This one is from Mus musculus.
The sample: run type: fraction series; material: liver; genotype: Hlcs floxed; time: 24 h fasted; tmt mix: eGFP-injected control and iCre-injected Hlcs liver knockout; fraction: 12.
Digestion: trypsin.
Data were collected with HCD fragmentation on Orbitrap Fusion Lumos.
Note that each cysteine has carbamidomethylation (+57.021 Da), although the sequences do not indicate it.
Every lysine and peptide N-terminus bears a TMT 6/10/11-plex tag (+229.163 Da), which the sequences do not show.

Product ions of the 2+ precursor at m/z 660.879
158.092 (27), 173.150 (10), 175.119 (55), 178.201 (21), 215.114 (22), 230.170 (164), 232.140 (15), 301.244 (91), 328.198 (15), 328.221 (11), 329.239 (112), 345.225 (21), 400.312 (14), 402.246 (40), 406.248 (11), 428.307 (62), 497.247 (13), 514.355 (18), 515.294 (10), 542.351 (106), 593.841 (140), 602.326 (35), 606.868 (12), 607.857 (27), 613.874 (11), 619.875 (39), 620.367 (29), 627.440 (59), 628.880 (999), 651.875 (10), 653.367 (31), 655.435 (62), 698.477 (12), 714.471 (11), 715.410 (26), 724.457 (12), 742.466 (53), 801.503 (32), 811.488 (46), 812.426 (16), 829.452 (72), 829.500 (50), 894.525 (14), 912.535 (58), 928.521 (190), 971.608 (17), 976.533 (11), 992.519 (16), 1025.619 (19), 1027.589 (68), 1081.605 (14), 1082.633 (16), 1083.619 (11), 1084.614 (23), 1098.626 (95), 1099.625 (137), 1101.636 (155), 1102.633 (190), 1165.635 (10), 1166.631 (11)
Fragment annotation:
m/z 175.119: y1+ +R
m/z 232.140: y2+ +G
m/z 345.225: y3+ +L
m/z 992.519: y9+
m/z 329.239: b1+ +V
m/z 428.307: b2+ +V
m/z 542.351: b3+ +N
m/z 655.435: b4+ +I
m/z 742.466: b5+ +S
m/z 829.500: b6+ +S
m/z 976.533: b7+ +M[Oxidation]
m/z 158.092: y1-NH3+
m/z 215.114: y2-NH3+
m/z 328.198: y3-NH3+
m/z 515.294: y5-CH4SO+
m/z 602.326: y6-CH4SO+
m/z 715.410: y7-CH4SO+
m/z 829.452: y8-CH4SO+
m/z 928.521: y9-CH4SO+
m/z 724.457: b5-H2O+
m/z 811.488: b6-H2O+
m/z 912.535: b7-CH4SO+
m/z 1025.619: b8-CH4SO+
m/z 301.244: a1+
m/z 400.312: a2+
m/z 514.355: a3+
m/z 627.440: a4+
m/z 714.471: a5+
m/z 801.503: a6+
m/z 628.880: precursor-CH4SO++
m/z 651.875: precursor-H2O++
m/z 230.170: whole tag
Shortlist:
1. VVNISSM[Oxidation]LGR [firm]
PTMs: oxidation on M7
Molecular formula: C53[13C]4H102N15[15N]O17S
Monoisotopic mass: 1319.7434 Da
Share of listed intensity explained: 68%
Bonds covered: 9 of 9
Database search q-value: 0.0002
Protein match: D-beta-hydroxybutyrate dehydrogenase, mitochondrial (Bdh1, Q80XN0)
Taxon: Mus musculus